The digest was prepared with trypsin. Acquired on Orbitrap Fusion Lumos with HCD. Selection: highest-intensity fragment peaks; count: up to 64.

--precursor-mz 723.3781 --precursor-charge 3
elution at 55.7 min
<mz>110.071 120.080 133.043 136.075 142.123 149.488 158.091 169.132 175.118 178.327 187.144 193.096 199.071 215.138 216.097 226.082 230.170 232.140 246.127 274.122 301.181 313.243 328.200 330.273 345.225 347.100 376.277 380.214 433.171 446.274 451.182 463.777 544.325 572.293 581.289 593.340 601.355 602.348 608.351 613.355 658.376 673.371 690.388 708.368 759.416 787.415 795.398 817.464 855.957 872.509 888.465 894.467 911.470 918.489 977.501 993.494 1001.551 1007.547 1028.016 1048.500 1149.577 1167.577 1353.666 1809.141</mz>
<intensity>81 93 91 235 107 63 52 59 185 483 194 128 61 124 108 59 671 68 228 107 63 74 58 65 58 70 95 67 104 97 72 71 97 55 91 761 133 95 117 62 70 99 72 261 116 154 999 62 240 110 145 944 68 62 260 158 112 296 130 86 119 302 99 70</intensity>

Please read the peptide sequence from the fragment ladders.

The precursor sits at m/z 723.3781 with charge 3+, so the neutral mass is 2167.112 Da.

Take water plus a proton (19.018) as the start and read the y series from the C-terminus:
y1 175.118: +156.100 = R
y2 232.140: +57.022 = G
y3 345.225: +113.085 = L/I
y4 446.274: +101.049 = T
y5 593.340: +147.066 = F
y6 708.368: +115.028 = D
y7 795.398: +87.030 = S
y8 894.467: +99.069 = V
y9 1007.547: +113.080 = L/I
y10 1167.577: +160.030 = C(+57.02)
How far from the last y ion to MH+? 1000.54 = a stretch of undetermined residues

We read the b series from the N-terminus, starting from a proton (1.007):
b2 215.138: +214.131 = a gap, perhaps L/I + T
b ion 872.509: +657.371 = a stretch of undetermined residues
b ion 1001.551: +129.042 = E

Combined: [gap 214.131][gap 657.371]EC[+57.0215]LVSDFTLGR. These steps give only the mass of each gap. Any L could be I.

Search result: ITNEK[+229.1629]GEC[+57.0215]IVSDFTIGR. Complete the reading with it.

IT accounts for the 214.131 gap (calc. 214.132).
NEK[+229.1629]G accounts for the 657.371 gap (calc. 657.365).
The whole peptide comes to 2167.115 Da, against 2167.112 measured.

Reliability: confident
Matched peaks: y7 = 795.398, y8 = 894.467, y5 = 593.340, cleaved tag = 230.170, y10 = 1167.577, y9 = 1007.547, y6 = 708.368, y15^2 = 977.501, y13^2 = 855.957, internal C[+57.0215]I-28 = 246.127, a2 = 187.144, y1 = 175.118, y16^2 = 1028.016, b2 = 215.138, y10-18 = 1149.577, b7 = 1001.551, b6 = 872.509, internal TN = 216.097, internal C[+57.0215]I = 274.122, y12 = 1353.666, internal EK[+229.1629]GE = 673.371, y4 = 446.274, internal EK[+229.1629]G = 544.325, immonium F = 120.080, b8^2 = 581.289, immonium C(cam) = 133.043, internal SDFT = 451.182, internal GEC[+57.0215] = 347.100, internal NEK[+229.1629]G = 658.376, y2 = 232.140, y14-18^2 = 911.470, a3 = 301.181, y3-17 = 328.200, y3 = 345.225, b8-18^2 = 572.293, y1-17 = 158.091